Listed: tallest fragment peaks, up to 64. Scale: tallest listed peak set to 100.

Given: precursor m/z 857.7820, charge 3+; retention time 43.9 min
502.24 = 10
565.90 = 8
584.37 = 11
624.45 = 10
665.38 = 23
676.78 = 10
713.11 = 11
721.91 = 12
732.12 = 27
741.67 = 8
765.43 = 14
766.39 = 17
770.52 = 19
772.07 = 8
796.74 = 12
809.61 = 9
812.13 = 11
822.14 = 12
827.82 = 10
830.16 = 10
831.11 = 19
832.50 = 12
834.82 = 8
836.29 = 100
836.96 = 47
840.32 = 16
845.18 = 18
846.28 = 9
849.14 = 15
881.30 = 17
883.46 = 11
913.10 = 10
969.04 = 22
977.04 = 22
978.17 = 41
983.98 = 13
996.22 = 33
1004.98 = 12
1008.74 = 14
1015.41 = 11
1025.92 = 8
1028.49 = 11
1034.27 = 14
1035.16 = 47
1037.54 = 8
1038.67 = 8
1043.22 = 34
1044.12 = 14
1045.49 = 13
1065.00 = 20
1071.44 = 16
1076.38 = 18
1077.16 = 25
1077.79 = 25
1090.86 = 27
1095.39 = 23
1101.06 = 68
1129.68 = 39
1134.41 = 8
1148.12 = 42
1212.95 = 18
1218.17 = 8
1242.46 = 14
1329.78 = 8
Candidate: M[Oxidation]ENILEVKDLQITFDTYAGKVK (prob. 90%)
Elemental formula: C115H187N27O37S | Monoisotopic mass: 2570.3302 Da | Precursor error: -2.3 ppm | Share of listed intensity explained: 25% | Bonds covered: 9 of 21 | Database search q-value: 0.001 | From protein: Oligopeptide transport system ATP-binding protein (C8U37_10837, A0A2T5IKZ8) | Position in protein: 1-22 | Measured neutral mass: 2570.324 Da
Fragment ions: 836.96 (b14-18(2+)); 1148.12 (y20(2+)); 978.17 (y17(2+)); 1129.68 (y10); 665.38 (y6); 1212.95 (y21(2+) or b21(2+)); 881.30 (y8); 766.39 (y7); 1071.44 (b9-17 or b18(2+)); 1242.46 (y11); 1028.49 (y9); 502.24 (y5); 1329.78 (b11)

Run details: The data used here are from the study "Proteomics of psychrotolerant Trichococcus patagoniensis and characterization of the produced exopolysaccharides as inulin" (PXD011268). The origin of the sample is Trichococcus patagoniensis. Experimental condition: strain: DSM 18806T; material: cells; treatment: growth at 0 °C; extract: French press lysate, in-gel tryptic digest; fraction: gel slice c. The proteins were cleaved with trypsin. The mass spectrometer used was LTQ Orbitrap, with CID as the fragmentation method. Low-resolution MS/MS; allow 0.5 m/z on fragment masses.